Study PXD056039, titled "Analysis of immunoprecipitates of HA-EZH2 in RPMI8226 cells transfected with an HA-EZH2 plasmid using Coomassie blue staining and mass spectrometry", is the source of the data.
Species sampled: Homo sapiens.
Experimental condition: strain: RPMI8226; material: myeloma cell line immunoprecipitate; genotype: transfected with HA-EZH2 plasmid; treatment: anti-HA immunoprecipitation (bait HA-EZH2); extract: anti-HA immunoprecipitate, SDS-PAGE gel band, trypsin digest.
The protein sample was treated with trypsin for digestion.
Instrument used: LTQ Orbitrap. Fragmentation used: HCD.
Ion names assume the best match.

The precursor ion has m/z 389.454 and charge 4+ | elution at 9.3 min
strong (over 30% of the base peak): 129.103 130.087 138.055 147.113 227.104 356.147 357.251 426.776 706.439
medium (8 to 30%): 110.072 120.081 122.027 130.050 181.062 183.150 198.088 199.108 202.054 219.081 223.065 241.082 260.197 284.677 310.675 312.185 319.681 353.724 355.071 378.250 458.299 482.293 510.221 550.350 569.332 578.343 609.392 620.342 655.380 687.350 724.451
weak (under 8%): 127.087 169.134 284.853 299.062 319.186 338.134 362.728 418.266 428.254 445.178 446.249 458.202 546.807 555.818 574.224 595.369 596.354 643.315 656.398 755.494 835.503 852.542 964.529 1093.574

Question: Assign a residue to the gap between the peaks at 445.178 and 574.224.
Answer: Observed 129.046, residue mass 129.043, matched to glutamate (E).

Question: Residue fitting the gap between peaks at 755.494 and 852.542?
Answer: The interval measures 97.048 and matches proline (P), residue mass 97.053.

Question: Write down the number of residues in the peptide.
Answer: Residues: 14.

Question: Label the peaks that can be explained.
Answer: [(147.113, "y1"), (755.494, "y7"), (378.250, "y7++"), (852.542, "y8"), (426.776, "y8++"), (284.853, "y8+++"), (555.818, "y10++"), (620.342, "y11++"), (310.675, "y11++++"), (446.249, "y12+++"), (219.081, "b2"), (445.178, "b4"), (574.224, "b5"), (129.103, "y1-H2O"), (130.087, "y1-NH3"), (418.266, "y8-NH3++"), (482.293, "y9-H2O++"), (546.807, "y10-H2O++"), (510.221, "b5-CH4SO"), (338.134, "internal-PEE-H2O"), (356.147, "internal-PEE"), (578.343, "internal-PVRGPA")]

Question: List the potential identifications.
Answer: AM[+15.9949]PEEEPVRGPAKK
Certainty: 99%